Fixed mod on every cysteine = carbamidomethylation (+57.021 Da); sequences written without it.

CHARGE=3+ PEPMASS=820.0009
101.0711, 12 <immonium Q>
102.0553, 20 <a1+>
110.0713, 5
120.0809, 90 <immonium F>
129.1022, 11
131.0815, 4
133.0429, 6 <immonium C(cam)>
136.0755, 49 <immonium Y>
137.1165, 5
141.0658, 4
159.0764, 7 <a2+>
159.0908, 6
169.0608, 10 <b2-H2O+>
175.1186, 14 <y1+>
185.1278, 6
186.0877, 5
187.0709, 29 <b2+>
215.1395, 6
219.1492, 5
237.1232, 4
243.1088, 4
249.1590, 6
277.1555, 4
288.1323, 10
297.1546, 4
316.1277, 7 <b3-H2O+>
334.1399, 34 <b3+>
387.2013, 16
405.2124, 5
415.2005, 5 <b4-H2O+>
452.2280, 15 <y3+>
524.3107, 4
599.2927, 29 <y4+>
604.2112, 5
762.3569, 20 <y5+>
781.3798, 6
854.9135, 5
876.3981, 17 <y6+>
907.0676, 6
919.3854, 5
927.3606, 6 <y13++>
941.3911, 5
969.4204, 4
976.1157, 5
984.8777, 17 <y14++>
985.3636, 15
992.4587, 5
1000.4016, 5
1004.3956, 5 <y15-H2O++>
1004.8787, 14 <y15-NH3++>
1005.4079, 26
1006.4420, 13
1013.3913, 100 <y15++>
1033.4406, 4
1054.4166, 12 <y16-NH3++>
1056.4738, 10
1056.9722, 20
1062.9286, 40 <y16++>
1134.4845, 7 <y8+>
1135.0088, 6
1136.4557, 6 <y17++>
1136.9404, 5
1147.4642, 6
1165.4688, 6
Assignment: EGFVGN[+0.9840]RCDQCEENYFYNR
Certainty: high
Competing matches: EGFVGNRCDQ[+0.9840]CEENYFYNR (very low)
Positional isomers that this scan does not fully resolve.
Modified residues: deamidation on N6
Theoretical neutral mass: 2456.9750 Da
Precursor mass error: +2.4 ppm
Share of listed intensity explained: 67%
Bonds covered: 11 of 18
Source protein: Laminin subunit gamma-1 (LAMC1, P11047)
Position in protein: 1005-1023
Neutral mass: 2456.981 Da

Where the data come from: The analysed material came from Homo sapiens. Sample details: material: prostate tissue (FFPE radical prostatectomy); extract: whole cell protein extract, SAX fractionated; method: Super-SILAC spike-in reference, Q Exactive. Proteins were cut into peptides with trypsin. Fragmentation by HCD.